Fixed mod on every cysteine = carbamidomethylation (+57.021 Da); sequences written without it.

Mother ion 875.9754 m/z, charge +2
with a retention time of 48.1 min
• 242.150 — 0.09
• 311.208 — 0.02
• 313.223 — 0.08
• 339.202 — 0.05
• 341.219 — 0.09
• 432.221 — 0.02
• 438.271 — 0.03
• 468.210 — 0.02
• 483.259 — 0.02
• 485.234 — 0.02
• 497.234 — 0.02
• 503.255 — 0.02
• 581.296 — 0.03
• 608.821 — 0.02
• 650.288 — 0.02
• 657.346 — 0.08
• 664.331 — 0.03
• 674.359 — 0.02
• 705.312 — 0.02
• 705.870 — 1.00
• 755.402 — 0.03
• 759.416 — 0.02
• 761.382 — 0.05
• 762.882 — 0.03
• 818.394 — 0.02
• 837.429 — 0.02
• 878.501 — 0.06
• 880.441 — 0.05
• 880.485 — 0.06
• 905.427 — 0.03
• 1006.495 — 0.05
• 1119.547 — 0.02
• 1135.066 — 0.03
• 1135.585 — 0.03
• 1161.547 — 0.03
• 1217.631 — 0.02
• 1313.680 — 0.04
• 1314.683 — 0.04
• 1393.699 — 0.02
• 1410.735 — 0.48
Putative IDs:
  AGIVPPPIQNNNFEIK: good, 90%
Monoisotopic mass: 1749.9414 Da
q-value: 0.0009
Observed mass: 1749.936 Da
Order not fixed by the main ion series: A1-I3, P7-I8, Q9-K16
Peak annotations:
b3	242.15
a4	313.22
int PIQ	339.20
b4	341.22
b5	438.27
y10²⁺	608.82
y11²⁺	657.35
y12²⁺	705.87
y13²⁺	755.40
y8	1006.50
y11	1313.68
y11 iso1	1314.68
y12-NH3	1393.70
y12	1410.74

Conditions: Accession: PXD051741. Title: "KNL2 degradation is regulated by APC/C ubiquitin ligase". The specimen is from Arabidopsis thaliana. Sample details: extract: IgG bead affinity purification, in-gel tryptic digest. The digest was prepared with trypsin. Measured on maXis.